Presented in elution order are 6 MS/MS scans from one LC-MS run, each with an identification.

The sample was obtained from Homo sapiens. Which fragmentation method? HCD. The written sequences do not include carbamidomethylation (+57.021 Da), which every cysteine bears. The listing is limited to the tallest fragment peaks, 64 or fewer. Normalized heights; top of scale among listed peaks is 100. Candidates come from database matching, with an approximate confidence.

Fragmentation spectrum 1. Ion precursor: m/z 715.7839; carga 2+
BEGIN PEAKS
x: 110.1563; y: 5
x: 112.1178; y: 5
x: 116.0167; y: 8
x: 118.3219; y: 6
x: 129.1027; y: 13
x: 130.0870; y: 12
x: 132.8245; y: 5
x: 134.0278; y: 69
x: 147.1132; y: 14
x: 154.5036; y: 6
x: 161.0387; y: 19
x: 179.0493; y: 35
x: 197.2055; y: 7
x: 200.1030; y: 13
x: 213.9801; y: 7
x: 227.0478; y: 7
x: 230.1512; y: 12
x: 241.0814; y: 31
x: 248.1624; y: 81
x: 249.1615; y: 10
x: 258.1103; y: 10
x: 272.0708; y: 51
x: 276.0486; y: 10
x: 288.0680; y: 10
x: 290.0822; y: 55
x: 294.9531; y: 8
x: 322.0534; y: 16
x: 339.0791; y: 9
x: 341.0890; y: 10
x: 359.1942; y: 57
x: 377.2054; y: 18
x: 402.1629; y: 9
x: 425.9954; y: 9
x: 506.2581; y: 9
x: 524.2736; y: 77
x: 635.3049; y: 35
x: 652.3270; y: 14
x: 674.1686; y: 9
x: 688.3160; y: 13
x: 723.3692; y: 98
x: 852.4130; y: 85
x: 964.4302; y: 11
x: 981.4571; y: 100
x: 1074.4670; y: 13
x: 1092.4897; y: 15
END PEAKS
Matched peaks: 129.1027 is y1-H2O, 130.0870 is y1-NH3, 147.1132 is y1, 200.1030 is internal AQ, 230.1512 is y2-H2O, 248.1624 is y2, 290.0822 is internal CQ[+0.9840], 359.1942 is y3-H2O, 377.2054 is y3, 506.2581 is y4-H2O, 524.2736 is y4, 635.3049 is y5-NH3, 652.3270 is y5, 723.3692 is y6, 852.4130 is y7, 964.4302 is y8-NH3, 981.4571 is y8, 1092.4897 is y9-H2O
Leading candidate: CCQ[+0.9840]EEAQFETK
Reliability: firm, 98%
Not ruled out: none in contention
Theoretical neutral mass: 1429.5490 Da | Mass error: +3.0 ppm | Organism: Homo sapiens | Neutral mass: 1429.553 Da

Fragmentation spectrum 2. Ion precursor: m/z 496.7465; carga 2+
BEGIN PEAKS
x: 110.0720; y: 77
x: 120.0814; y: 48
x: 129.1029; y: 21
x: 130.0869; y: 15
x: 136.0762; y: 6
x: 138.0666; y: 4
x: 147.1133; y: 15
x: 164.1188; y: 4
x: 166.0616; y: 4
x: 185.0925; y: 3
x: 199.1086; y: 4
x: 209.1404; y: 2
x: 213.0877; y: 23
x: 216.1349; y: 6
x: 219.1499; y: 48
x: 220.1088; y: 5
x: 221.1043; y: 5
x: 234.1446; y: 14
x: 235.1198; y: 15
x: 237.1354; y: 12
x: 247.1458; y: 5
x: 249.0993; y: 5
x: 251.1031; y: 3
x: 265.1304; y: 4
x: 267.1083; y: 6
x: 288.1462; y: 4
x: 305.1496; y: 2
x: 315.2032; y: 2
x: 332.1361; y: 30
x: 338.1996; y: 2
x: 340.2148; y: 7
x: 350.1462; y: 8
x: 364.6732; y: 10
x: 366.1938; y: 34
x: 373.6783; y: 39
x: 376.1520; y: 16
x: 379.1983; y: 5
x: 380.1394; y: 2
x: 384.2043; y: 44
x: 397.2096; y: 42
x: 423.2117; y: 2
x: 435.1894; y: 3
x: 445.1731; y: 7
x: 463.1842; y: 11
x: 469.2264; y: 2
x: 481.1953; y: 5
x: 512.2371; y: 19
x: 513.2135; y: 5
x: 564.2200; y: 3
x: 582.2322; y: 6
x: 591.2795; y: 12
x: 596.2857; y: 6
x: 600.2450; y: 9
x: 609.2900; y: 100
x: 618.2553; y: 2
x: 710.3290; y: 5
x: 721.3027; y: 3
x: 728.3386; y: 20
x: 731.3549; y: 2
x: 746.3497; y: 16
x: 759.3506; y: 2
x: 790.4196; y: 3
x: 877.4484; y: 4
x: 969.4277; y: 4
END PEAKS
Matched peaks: 110.0720 is immonium H, 120.0814 is immonium F, 129.1029 is y1-H2O, 130.0869 is y1-NH3, 136.0762 is immonium Y, 147.1133 is y1, 185.0925 is internal PN[+0.9840]-CO, 209.1404 is internal VH-CO, 213.0877 is internal PN[+0.9840], 216.1349 is y2-H2O, 219.1499 is a2, 234.1446 is y2, 235.1198 is internal HP, 237.1354 is internal VH, 247.1458 is b2, 251.1031 is internal YS, 305.1496 is y5 2+, 350.1462 is internal HPN[+0.9840], 364.6732 is y6-H2O 2+, 366.1938 is b3-H2O, 373.6783 is y6 2+, 376.1520 is internal PN[+0.9840]Y, 379.1983 is y3-H2O, 384.2043 is b3, 397.2096 is y3, 423.2117 is y7 2+, 463.1842 is internal PN[+0.9840]YS, 512.2371 is y4, 513.2135 is internal HPN[+0.9840]Y, 591.2795 is y5-H2O, 596.2857 is b5, 609.2900 is y5, 728.3386 is y6-H2O, 731.3549 is a6, 746.3497 is y6, 759.3506 is b6
Leading candidate: FVHPN[+0.9840]YSK
Reliability: firm, 99%
Not ruled out: none in contention
Theoretical neutral mass: 991.4763 Da | Mass error: +2.1 ppm | Organism: Homo sapiens | Neutral mass: 991.478 Da

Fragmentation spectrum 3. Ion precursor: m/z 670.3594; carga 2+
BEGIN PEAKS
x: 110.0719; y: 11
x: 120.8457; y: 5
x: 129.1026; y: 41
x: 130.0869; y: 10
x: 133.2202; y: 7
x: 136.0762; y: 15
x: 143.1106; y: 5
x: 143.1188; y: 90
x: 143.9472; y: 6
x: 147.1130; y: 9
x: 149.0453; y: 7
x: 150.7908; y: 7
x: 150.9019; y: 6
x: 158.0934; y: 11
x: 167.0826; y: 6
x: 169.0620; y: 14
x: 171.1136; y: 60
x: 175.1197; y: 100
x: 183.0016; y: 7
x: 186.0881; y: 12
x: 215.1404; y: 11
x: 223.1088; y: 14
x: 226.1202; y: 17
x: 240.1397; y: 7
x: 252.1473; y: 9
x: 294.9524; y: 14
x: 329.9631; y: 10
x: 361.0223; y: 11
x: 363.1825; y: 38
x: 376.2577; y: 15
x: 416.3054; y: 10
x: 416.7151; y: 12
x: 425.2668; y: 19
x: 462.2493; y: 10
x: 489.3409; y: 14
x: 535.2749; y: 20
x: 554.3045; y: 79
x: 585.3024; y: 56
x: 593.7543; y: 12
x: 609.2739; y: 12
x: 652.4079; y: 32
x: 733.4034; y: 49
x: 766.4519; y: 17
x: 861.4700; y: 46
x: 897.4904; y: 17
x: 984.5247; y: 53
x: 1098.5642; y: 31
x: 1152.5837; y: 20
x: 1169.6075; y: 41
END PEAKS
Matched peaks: 129.1026 is y1-H2O, 130.0869 is y1-NH3, 136.0762 is immonium Y, 143.1188 is a2, 147.1130 is y1, 158.0934 is internal AN-CO, 171.1136 is b2, 186.0881 is internal AN, 215.1404 is internal LT, 376.2577 is y3, 489.3409 is y4, 585.3024 is y10 2+, 652.4079 is y5, 766.4519 is y6, 897.4904 is y7, 984.5247 is y8, 1098.5642 is y9, 1152.5837 is y10-NH3, 1169.6075 is y10
Leading candidate: AVANSMNYLTKK
Reliability: firm, 99%
Not ruled out: none in contention
Theoretical neutral mass: 1338.6966 Da | Mass error: +5.7 ppm | Organism: Homo sapiens | Neutral mass: 1338.704 Da

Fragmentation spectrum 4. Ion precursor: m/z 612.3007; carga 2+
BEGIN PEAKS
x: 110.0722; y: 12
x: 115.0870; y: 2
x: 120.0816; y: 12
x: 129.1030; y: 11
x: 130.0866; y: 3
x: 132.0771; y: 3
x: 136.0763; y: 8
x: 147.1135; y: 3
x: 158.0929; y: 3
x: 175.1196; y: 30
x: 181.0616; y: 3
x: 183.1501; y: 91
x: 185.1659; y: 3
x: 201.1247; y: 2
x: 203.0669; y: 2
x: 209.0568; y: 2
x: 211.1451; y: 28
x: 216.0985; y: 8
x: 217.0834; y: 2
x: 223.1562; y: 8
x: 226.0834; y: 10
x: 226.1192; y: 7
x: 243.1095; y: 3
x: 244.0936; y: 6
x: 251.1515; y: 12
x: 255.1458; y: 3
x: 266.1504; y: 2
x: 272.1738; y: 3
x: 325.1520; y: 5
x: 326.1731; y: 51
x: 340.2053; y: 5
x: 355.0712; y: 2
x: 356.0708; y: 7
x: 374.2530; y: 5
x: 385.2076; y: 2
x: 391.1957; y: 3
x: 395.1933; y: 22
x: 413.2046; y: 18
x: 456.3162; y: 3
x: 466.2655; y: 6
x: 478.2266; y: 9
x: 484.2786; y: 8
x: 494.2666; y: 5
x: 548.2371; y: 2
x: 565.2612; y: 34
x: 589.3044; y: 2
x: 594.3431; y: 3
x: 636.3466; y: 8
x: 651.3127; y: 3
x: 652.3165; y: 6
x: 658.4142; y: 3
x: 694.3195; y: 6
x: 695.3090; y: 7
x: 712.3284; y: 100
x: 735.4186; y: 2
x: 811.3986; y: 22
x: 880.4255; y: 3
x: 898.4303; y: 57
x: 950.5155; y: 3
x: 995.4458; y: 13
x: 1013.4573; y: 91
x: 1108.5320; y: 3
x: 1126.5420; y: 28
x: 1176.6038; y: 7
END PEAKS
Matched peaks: 120.0816 is immonium F, 158.0929 is y1-NH3, 175.1196 is y1, 183.1501 is a2, 203.0669 is internal DS, 211.1451 is b2, 217.0834 is internal SE, 326.1731 is b3, 385.2076 is a4, 391.1957 is y3, 395.1933 is b4-H2O, 413.2046 is b4, 478.2266 is y4, 494.2666 is b5-H2O, 548.2371 is y5-NH3, 565.2612 is y5, 694.3195 is y6-H2O, 695.3090 is y6-NH3, 712.3284 is y6, 811.3986 is y7, 880.4255 is y8-H2O, 898.4303 is y8, 995.4458 is y9-H2O, 1013.4573 is y9, 1108.5320 is y10-H2O, 1126.5420 is y10
Leading candidate: PLDSVFSSSER
Reliability: firm, 99%
Not ruled out: none in contention
Theoretical neutral mass: 1222.5830 Da | Mass error: +3.2 ppm | Organism: Homo sapiens | Neutral mass: 1222.587 Da

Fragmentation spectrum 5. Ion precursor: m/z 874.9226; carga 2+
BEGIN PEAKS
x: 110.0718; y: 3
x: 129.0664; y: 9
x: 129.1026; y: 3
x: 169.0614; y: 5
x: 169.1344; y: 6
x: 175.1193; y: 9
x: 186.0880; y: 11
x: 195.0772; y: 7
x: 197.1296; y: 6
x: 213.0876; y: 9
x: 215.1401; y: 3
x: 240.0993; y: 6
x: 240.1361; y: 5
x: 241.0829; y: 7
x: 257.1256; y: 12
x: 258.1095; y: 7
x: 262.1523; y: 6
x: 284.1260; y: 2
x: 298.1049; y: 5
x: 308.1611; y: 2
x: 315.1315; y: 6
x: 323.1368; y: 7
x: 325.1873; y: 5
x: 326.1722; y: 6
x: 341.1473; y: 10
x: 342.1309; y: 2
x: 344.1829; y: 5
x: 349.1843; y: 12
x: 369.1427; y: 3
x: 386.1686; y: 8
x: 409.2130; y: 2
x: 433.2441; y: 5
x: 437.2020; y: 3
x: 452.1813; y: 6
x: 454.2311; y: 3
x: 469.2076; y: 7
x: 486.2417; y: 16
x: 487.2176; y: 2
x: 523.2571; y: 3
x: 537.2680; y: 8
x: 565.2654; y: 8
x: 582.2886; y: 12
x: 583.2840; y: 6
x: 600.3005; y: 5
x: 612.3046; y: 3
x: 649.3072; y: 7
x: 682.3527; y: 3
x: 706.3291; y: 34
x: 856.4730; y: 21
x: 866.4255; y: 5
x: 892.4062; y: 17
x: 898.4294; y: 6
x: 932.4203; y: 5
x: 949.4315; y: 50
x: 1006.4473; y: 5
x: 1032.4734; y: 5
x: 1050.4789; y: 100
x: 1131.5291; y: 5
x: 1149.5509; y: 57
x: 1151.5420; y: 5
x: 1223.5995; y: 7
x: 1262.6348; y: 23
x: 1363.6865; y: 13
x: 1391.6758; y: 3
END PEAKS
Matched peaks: 110.0718 is immonium H, 129.0664 is b2, 175.1193 is y1, 186.0880 is internal GQ, 197.1296 is internal TL-H2O, 215.1401 is internal TL, 240.0993 is b3-NH3, 257.1256 is b3, 258.1095 is internal QE, 262.1523 is y2, 315.1315 is internal GQE, 326.1722 is internal ETL-H2O, 344.1829 is internal ETL, 349.1843 is y3, 369.1427 is b4-NH3, 386.1686 is b4, 469.2076 is b5-H2O, 486.2417 is y4, 487.2176 is b5, 582.2886 is b6-H2O, 600.3005 is b6, 649.3072 is y5, 706.3291 is y6, 892.4062 is y7, 949.4315 is y8, 1032.4734 is y9-H2O, 1050.4789 is y9, 1131.5291 is y10-H2O, 1149.5509 is y10, 1262.6348 is y11, 1363.6865 is y12
Leading candidate: AGQETLVTGWGYHSSR
Reliability: firm, 99%
Not ruled out: none in contention
Theoretical neutral mass: 1747.8278 Da | Mass error: +1.6 ppm | Organism: Homo sapiens | Neutral mass: 1747.831 Da

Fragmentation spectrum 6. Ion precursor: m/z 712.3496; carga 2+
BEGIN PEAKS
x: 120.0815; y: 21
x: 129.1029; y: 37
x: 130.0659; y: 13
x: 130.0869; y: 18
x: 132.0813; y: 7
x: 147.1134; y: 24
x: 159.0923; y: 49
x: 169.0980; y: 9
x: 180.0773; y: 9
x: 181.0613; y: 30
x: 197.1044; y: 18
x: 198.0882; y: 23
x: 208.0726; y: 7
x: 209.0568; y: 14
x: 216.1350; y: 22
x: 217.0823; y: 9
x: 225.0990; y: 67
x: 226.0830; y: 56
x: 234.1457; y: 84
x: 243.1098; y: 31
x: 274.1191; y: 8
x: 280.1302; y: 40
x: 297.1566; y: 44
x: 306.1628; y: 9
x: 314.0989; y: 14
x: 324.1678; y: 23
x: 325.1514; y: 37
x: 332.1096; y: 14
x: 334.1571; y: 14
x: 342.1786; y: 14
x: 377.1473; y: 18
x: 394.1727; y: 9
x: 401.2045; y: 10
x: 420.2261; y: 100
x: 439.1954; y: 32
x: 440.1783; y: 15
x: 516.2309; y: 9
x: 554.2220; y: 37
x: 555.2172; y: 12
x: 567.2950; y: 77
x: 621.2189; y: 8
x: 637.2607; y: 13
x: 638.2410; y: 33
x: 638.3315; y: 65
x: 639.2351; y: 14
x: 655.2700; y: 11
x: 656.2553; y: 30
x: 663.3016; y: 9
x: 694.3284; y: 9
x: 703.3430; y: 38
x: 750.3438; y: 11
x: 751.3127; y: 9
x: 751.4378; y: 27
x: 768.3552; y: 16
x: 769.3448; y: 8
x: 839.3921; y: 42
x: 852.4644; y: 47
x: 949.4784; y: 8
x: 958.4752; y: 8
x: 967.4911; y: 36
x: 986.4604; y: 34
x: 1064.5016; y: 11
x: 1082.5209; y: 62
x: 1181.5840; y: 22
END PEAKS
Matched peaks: 120.0815 is immonium F, 129.1029 is y1-H2O, 130.0869 is y1-NH3, 147.1134 is y1, 159.0923 is immonium W, 216.1350 is y2-H2O, 217.0823 is internal DT, 225.0990 is b2-H2O, 226.0830 is b2-NH3, 234.1457 is y2, 243.1098 is b2, 274.1191 is internal WS, 306.1628 is internal FW-CO, 314.0989 is internal DDT-H2O, 324.1678 is b3-H2O, 325.1514 is b3-NH3, 332.1096 is internal DDT, 334.1571 is internal FW, 342.1786 is b3, 401.2045 is internal DTLA, 420.2261 is y3, 439.1954 is b4-H2O, 440.1783 is b4-NH3, 554.2220 is b5-H2O, 567.2950 is y4, 638.3315 is y5, 655.2700 is b6-H2O, 656.2553 is b6-NH3, 703.3430 is p-H2O 2+, 768.3552 is b7-H2O, 769.3448 is b7-NH3, 839.3921 is b8-H2O, 852.4644 is y7, 949.4784 is y8-H2O, 967.4911 is y8, 986.4604 is b9-H2O, 1064.5016 is y9-H2O, 1082.5209 is y9, 1181.5840 is y10
Leading candidate: QNVDDTLAFWSK
Reliability: firm, 99%
Not ruled out: none in contention
Theoretical neutral mass: 1422.6779 Da | Mass error: +4.7 ppm | Organism: Homo sapiens | Neutral mass: 1422.685 Da